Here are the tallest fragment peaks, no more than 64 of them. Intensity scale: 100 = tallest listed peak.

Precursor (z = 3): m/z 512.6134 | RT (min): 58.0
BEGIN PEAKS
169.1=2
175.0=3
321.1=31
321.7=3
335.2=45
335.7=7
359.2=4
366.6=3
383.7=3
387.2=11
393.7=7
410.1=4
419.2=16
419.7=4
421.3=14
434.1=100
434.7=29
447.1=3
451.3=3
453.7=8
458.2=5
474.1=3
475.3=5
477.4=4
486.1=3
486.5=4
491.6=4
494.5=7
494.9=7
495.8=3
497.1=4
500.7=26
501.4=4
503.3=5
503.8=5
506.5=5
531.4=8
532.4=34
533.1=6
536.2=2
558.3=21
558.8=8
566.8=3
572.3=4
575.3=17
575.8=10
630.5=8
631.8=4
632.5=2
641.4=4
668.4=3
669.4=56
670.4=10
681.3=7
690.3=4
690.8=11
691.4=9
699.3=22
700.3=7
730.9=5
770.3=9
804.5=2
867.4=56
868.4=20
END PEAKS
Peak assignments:
y1	175.0
y3	387.2
y4	458.2
y5	572.3
y8(2+)	453.7
b2	531.4
b3	630.5
b5	804.5
b8(2+)	575.3
Match: (tmtpro)-LIVSSC(cam)NAPDR
Probability correct: 0.90
Mods: a TMTpro tag on the N-terminus and carbamidomethylation on C6 | Chemical formula: C58[13C]7H111N17[15N]2O21S | Error: +5.6 ppm | Bond coverage: 7 of 10 | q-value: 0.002 | Protein: Thioesterase in siderophore biosynthesis gene cluster (KY5_0491c, A0A291Q1B1) | Protein positions: 120-130 | Species: Streptomyces formicae | Measured neutral mass: 1534.818 Da

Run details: Sampled organism(s): Streptomyces formicae. Conditions of this sample: material: whole-cell biomass; medium: SFM agar; time: 5 days growth. Peptides were produced with trypsin as the protease. Instrument = Orbitrap Eclipse; fragmentation = CID. Fragment tolerance: 0.5 m/z.